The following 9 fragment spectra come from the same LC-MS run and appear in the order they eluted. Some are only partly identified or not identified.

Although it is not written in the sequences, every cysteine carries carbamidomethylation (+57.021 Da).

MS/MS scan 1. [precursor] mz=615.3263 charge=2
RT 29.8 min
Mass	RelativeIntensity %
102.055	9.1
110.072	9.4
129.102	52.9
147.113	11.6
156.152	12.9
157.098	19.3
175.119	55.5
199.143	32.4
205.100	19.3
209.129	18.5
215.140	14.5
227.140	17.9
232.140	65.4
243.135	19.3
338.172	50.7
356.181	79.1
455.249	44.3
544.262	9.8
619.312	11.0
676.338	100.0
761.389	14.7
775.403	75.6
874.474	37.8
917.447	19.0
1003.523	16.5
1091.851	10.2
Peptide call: [Delta:H(2)C(2)]-LSEVVGSGKDGR - fairly confident
Residues the ladder does not order: L1-S2, S7-D10
Peak labels:
175.119	y1
232.140	y2
619.312	y6
676.338	y7
775.403	y8
874.474	y9
1003.523	y10
227.140	b2
356.181	b3
455.249	b4
209.129	b2-H2O
338.172	b3-H2O
199.143	a2
129.102	internal-VG-CO
157.098	internal-VG
102.055	imm(E)

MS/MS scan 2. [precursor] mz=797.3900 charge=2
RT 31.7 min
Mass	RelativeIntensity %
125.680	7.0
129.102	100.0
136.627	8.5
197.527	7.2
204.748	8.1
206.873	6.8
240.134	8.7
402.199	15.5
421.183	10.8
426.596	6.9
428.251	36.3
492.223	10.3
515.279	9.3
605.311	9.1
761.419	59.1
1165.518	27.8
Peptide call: AEKVLEACSIACNK as its M+1 isotope - fairly confident
Residues the ladder does not order: A1-V4, L5-S9, C12-K14
Peak labels:
421.183	y3
492.223	y4
605.311	y5
1165.518	y10
428.251	b4
129.102	y1-H2O

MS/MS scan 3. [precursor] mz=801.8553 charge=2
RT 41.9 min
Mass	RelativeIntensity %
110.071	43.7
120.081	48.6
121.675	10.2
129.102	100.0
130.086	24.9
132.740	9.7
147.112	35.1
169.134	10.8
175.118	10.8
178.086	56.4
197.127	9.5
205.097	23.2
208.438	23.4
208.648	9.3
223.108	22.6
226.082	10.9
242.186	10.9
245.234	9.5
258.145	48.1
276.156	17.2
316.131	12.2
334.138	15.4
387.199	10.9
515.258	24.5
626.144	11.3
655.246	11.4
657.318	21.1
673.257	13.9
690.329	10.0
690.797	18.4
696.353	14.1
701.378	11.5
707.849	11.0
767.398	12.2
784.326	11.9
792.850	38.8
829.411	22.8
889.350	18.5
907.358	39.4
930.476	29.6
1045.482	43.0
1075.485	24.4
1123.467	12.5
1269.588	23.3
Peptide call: [Acetyl]-YQSHDYAFSSVEK - fairly confident
Residues the ladder does not order: Y1-Q2, S3-H4, F8-V11
Peak labels:
147.112	y1
276.156	y2
696.353	y6
767.398	y7
1045.482	y9
1269.588	y11
334.138	b2
673.257	b5
907.358	b7
129.102	y1-H2O
130.086	y1-NH3
258.145	y2-H2O
690.797	y12-NH3^2
316.131	b2-H2O
655.246	b5-H2O
889.350	b7-H2O
1123.467	b9-H2O
178.086	a1
792.850	p-H2O^2
110.071	imm(H)
120.081	imm(F)

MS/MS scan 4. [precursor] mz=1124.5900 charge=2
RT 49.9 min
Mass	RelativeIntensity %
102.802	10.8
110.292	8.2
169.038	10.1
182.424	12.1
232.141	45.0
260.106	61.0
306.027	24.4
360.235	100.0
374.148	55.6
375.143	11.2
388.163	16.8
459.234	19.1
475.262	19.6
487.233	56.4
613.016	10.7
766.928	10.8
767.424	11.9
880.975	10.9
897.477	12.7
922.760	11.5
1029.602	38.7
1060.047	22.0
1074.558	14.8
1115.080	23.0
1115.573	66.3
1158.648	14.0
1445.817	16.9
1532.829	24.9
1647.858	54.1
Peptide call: VCNLIDSGTKEGASILLDGRK as its M+2 isotope - fairly confident
Residues the ladder does not order: V1-C2, I5-K10, G12-L17, G19-K21
Peak labels:
360.235	y3
475.262	y4
1029.602	y10
1158.648	y11
260.106	b2
374.148	b3
487.233	b4
1115.080	p-NH3^2
388.163	internal-CNL
1115.573	p-NH3^2 M+1

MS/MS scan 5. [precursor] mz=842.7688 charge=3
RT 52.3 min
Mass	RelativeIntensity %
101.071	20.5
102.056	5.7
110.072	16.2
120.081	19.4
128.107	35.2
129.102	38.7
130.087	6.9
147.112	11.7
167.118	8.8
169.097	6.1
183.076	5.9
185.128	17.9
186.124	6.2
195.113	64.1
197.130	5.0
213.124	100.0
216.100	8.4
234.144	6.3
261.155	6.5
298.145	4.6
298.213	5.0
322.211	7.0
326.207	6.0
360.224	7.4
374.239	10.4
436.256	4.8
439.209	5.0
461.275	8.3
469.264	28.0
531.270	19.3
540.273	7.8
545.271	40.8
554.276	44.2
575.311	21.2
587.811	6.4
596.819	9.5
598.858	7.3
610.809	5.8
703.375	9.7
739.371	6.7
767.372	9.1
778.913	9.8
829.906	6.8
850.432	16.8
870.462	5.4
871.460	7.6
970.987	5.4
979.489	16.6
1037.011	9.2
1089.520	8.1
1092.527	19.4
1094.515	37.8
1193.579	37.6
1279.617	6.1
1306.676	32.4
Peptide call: [Acetyl]-LGIQTDDKGHIIVDEFQNTNVK - leaning
Peak labels:
147.112	y1
360.224	y3
461.275	y4
575.311	y5
703.375	y6
850.432	y7
979.489	y8
1094.515	y9
1193.579	y10
1306.676	y11
778.913	y13^2
871.460	y15^2
1037.011	y18^2
213.124	b2
326.207	b3
554.276	b10^2
610.809	b11^2
129.102	y1-H2O
130.087	y1-NH3
1092.527	y19-NH3^2
195.113	b2-H2O
436.256	b4-H2O
767.372	b7-H2O
1089.520	b10-H2O
545.271	b10-H2O^2
128.107	a1
185.128	a2
298.213	a3
186.124	internal-KG
216.100	internal-NT
101.071	imm(Q)
102.056	imm(E)
110.072	imm(H)
120.081	imm(F)

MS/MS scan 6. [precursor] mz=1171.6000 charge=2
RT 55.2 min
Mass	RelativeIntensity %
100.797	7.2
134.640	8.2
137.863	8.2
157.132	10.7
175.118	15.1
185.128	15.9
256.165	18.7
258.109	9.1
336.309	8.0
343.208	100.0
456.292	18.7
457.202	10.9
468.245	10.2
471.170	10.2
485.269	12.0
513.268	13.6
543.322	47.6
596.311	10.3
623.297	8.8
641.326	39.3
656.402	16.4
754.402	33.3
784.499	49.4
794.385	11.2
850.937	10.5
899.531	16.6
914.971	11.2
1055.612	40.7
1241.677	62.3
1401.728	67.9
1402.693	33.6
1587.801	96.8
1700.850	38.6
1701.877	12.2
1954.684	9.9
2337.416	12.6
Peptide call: ALAEGAQIWCGEGVDKLSLPAR as its M+1 isotope - confident
Residues the ladder does not order: A1-L2, E4-A6, G11-E12, G13-V14, P20-A21
Peak labels:
175.118	y1
343.208	y3
456.292	y4
543.322	y5
656.402	y6
784.499	y7
899.531	y8
1055.612	y10
1241.677	y12
1401.728	y13
1587.801	y14
1700.850	y15
850.937	y15^2
914.971	y16^2
185.128	b2
256.165	b3
513.268	b6
641.326	b7
754.402	b8
157.132	a2
485.269	a6
258.109	internal-AEG

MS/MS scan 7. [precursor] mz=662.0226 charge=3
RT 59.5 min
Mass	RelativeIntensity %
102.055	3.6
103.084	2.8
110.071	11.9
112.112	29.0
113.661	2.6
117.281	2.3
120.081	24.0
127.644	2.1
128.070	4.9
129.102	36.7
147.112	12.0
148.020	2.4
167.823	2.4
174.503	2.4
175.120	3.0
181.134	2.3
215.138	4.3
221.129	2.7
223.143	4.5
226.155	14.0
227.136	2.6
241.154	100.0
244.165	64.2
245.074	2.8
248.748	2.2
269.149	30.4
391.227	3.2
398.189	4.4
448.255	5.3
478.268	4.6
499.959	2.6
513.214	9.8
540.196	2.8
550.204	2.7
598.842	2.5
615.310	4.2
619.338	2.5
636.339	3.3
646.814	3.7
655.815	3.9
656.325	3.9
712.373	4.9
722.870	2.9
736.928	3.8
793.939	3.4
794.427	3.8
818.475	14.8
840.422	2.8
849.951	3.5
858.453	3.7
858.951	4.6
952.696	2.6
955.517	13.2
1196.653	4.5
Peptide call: [Delta:H(2)C(2)]-ELEDFKLQHGSILGFPK - fairly confident
Residues the ladder does not order: E1-L2, F5-K6, L7-Q8, G10-S11
Peak labels:
147.112	y1
244.165	y2
391.227	y3
448.255	y4
818.475	y8
955.517	y9
478.268	y9^2
598.842	y11^2
793.939	y14^2
858.453	y15^2
269.149	b2
398.189	b3
513.214	b4
655.815	b11^2
712.373	b12^2
129.102	y1-H2O
226.155	y2-H2O
227.136	y2-NH3
849.951	y15-NH3^2
646.814	b11-H2O^2
128.070	a1
241.154	a2
245.074	internal-ED
102.055	imm(E)
110.071	imm(H)
120.081	imm(F)
858.951	y15^2 M+1

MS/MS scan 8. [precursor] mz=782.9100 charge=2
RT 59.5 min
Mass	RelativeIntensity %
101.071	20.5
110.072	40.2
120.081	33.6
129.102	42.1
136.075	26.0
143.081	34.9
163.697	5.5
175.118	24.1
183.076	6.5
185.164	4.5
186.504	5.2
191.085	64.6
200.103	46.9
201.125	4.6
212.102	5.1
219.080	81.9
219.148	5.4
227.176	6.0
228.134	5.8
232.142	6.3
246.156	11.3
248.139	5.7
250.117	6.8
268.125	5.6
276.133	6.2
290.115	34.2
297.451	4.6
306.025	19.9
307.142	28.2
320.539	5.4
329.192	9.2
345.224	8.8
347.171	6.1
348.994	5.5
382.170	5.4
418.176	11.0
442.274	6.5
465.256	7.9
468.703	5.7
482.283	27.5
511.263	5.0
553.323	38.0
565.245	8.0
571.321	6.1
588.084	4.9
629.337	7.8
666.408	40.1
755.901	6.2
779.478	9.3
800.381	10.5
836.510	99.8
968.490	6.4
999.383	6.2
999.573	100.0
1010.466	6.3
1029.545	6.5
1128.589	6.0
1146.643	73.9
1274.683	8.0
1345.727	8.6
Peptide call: SMAQFYGLLAHVAR as its M+1 isotope - confident
Residues the ladder does not order: S1-M2
Peak labels:
175.118	y1
246.156	y2
345.224	y3
482.283	y4
553.323	y5
666.408	y6
779.478	y7
836.510	y8
999.573	y9
1146.643	y10
1274.683	y11
1345.727	y12
219.080	b2
290.115	b3
418.176	b4
565.245	b5
465.256	y4-NH3
629.337	y11-NH3^2
191.085	a2
200.103	internal-AQ
227.176	internal-LL
248.139	internal-QF-CO
276.133	internal-QF
347.171	internal-AQF
101.071	imm(Q)
110.072	imm(H)
120.081	imm(F)
136.075	imm(Y)

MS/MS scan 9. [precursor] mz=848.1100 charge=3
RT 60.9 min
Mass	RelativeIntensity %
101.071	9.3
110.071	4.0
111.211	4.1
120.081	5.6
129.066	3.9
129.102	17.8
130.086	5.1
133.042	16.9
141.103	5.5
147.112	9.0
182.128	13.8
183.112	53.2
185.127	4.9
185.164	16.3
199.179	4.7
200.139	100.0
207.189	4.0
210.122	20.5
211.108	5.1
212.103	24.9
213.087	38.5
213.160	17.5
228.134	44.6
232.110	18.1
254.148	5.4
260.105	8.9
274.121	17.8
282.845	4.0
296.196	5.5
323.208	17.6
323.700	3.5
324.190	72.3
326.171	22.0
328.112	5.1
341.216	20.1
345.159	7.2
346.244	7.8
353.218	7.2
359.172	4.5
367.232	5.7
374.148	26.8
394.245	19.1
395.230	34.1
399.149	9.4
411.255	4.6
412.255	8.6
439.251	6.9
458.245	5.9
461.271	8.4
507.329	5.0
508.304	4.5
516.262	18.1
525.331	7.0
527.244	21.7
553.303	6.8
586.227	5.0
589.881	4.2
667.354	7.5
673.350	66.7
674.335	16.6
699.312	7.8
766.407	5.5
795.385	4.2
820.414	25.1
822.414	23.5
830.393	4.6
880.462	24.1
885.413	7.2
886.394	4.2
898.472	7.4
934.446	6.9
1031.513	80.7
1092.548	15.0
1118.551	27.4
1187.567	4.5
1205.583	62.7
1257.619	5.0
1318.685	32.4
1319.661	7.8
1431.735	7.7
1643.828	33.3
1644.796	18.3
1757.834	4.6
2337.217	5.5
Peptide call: QVLALCVNPDLLSSPNFPDDAKK as its M+1 isotope - confident
Residues the ladder does not order: Q1-V2, C6-N8, P9-D10, P18-D19, A21-K22
Peak labels:
147.112	y1
346.244	y3
461.271	y4
673.350	y6
820.414	y7
934.446	y8
1031.513	y9
516.262	y9^2
1118.551	y10
1205.583	y11
1318.685	y12
1431.735	y13
1643.828	y15
822.414	y15^2
228.134	b2
341.216	b3
412.255	b4
525.331	b5
898.472	b8
129.102	y1-H2O
130.086	y1-NH3
1187.567	y11-H2O
210.122	b2-H2O
211.108	b2-NH3
323.208	b3-H2O
324.190	b3-NH3
394.245	b4-H2O
395.230	b4-NH3
507.329	b5-H2O
508.304	b5-NH3
667.354	b6-H2O
880.462	b8-H2O
1092.548	b10-H2O
101.071	a1
200.139	a2
185.127	internal-LA
185.164	internal-VL-CO
212.103	internal-NP
213.087	internal-PD
213.160	internal-VL
232.110	internal-CV-CO
260.105	internal-CV
274.121	internal-LC
326.171	internal-PDL
328.112	internal-PDD
345.159	internal-ALC
359.172	internal-PNF
374.148	internal-CVN
399.149	internal-PDDA
439.251	internal-PDLL
458.245	internal-LALC
527.244	internal-PDDAK
120.081	imm(F)
133.042	imm(C(cam))

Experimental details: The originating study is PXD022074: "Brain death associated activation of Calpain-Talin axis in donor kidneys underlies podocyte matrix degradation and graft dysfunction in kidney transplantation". Sample: Homo sapiens. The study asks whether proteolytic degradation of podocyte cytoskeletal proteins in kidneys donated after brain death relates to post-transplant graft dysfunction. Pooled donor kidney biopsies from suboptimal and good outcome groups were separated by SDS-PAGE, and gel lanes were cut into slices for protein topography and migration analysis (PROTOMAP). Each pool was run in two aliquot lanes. Conditions of this sample: run type: fraction series; material: kidney cortex biopsy, pooled; fraction: gel slice 13. Digest: trypsin. Mass spectrometer used: Q Exactive HF.